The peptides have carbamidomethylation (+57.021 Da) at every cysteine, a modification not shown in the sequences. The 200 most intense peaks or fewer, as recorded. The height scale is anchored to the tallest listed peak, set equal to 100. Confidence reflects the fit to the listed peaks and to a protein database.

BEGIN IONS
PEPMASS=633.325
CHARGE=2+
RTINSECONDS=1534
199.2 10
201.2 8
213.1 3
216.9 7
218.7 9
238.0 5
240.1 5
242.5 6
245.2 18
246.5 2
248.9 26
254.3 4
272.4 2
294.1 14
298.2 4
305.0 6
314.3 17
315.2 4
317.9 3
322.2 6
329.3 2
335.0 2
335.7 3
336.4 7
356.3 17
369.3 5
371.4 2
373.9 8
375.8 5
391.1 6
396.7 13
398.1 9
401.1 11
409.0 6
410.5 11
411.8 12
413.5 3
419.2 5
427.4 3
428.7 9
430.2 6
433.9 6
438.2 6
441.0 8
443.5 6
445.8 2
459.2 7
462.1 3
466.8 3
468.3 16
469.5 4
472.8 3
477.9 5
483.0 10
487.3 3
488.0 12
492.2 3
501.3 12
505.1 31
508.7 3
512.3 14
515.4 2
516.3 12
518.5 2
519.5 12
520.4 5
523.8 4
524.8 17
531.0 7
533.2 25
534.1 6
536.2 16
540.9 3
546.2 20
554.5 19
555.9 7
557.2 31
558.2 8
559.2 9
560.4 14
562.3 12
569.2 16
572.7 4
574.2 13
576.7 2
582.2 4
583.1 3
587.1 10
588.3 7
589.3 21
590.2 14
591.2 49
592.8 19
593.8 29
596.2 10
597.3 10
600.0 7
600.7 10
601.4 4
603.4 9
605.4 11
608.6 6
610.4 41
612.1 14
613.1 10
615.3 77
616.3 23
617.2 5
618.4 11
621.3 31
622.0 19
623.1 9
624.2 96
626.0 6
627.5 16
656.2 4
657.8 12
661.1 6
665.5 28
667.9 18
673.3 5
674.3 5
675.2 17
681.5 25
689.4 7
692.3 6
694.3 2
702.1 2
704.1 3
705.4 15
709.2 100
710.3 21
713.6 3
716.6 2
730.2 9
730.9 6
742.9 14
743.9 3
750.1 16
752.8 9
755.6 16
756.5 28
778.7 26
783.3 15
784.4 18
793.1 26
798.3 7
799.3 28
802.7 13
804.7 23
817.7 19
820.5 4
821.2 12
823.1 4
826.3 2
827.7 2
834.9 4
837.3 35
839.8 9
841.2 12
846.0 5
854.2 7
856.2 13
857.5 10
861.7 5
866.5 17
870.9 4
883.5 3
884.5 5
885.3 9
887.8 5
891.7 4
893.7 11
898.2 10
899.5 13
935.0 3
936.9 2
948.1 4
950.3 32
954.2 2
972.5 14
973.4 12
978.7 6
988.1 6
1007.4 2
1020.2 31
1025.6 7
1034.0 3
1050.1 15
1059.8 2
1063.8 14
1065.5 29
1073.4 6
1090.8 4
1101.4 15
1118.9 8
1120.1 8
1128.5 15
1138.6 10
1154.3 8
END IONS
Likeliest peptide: LSDLQVNSDFK
Est. probability: 0.99
Modified residues: none | Intensity explained: 20% | Bonds covered: 6 of 10 | Source protein: Uncharacterized protein (Amuc_1828, B2UN35) | Protein positions: 986-996 | Species: Akkermansia muciniphila
Peak identities: 294.1 y2; 610.4 y5; 709.2 y6; 837.3 y7; 950.3 y8; 1065.5 y9; 201.2 b2; 557.2 b5; 656.2 b6; 972.5 b9; 1101.4 b10-H2O; 401.1 a4; 624.2 prec-H2O²⁺; 558.2 b5 isotope; 710.3 y6 isotope

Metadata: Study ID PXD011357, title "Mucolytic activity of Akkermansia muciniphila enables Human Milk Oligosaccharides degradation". Sample organism: Akkermansia muciniphila ATCC BAA-835. Sample conditions: strain: Muc T (ATCC BAA-835); material: cells; genotype: wild type; medium: basal medium with 0.5% purified mucin; time: 15 h. Enzymatic digestion was performed using trypsin. The measurements used LTQ Orbitrap as the mass spectrometer and CID for fragmentation. Fragment masses are of low resolution, good to about 0.5 m/z.